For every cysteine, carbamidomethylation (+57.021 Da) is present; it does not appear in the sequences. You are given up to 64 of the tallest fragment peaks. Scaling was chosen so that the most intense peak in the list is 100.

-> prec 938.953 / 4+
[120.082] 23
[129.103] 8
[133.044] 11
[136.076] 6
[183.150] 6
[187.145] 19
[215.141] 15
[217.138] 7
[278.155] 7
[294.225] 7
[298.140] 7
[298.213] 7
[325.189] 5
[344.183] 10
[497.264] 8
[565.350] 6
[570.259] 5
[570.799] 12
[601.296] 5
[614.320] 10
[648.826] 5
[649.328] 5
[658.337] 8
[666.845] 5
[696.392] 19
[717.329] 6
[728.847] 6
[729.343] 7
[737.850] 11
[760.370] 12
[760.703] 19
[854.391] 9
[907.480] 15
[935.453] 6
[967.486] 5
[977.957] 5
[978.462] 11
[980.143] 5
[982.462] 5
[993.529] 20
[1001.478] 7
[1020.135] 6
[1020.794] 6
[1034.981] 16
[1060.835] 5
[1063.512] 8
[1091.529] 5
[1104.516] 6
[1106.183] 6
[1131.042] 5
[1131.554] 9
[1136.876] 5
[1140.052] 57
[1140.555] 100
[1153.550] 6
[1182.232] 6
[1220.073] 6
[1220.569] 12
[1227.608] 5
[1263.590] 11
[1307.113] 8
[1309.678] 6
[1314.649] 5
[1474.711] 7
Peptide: VKSHIMPAEFSSCPLNSDEEVNKWLHFYEMK (prob. 0.99)
Calculated mass: 3751.7473 Da | Cleavages seen: 16 of 30 | Protein: Ester hydrolase C11orf54 (C11orf54, Q9H0W9) | Protein positions: 214-244 | Observed mass: 3751.783 Da | Order taken from the database: V1-I5, P7-E9, S17-K23, Y28-E29, M30-K31
Annotation:
[120.082] 23 immonium F
[129.103] 8 y1-H2O
[133.044] 11 immonium C(cam)
[136.076] 6 immonium Y
[183.150] 6 none
[187.145] 19 none
[215.141] 15 none
[217.138] 7 none
[278.155] 7 y2
[294.225] 7 none
[298.140] 7 internal PAE
[298.213] 7 none
[325.189] 5 internal PLN
[344.183] 10 none
[497.264] 8 b9++
[565.350] 6 b5
[570.259] 5 y4
[570.799] 12 b10++
[601.296] 5 none
[614.320] 10 b11++
[648.826] 5 b12-H2O++
[649.328] 5 b12-NH3++
[658.337] 8 none
[666.845] 5 none
[696.392] 19 b6
[717.329] 6 y5
[728.847] 6 b13-H2O++
[729.343] 7 b13-NH3++
[737.850] 11 b13++
[760.370] 12 y18+++
[760.703] 19 y18+++ 13C
[854.391] 9 y6
[907.480] 15 none
[935.453] 6 none
[967.486] 5 y7
[977.957] 5 y15++
[978.462] 11 y15++ 13C
[980.143] 5 none
[982.462] 5 none
[993.529] 20 b9
[1001.478] 7 none
[1020.135] 6 none
[1020.794] 6 none
[1034.981] 16 y16++
[1060.835] 5 none
[1063.512] 8 none
[1091.529] 5 y17++
[1104.516] 6 none
[1106.183] 6 none
[1131.042] 5 y18-H2O++
[1131.554] 9 y18-NH3++
[1136.876] 5 none
[1140.052] 57 y18++
[1140.555] 100 y18++ 13C
[1153.550] 6 y8
[1182.232] 6 none
[1220.073] 6 y19++
[1220.569] 12 y19++ 13C
[1227.608] 5 b11
[1263.590] 11 y20++
[1307.113] 8 y21++
[1309.678] 6 none
[1314.649] 5 b12
[1474.711] 7 b13

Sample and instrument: organism=Homo sapiens. Recorded for this sample: extract: whole proteome; method: triplex SILAC (light/medium/heavy), basic reversed-phase fractionation, Q Exactive; silac mix: light DMSO, medium lenalidomide 1 uM, heavy lenalidomide 10 uM; fraction: 20. Digestion was done with trypsin. The spectra were recorded with HCD fragmentation.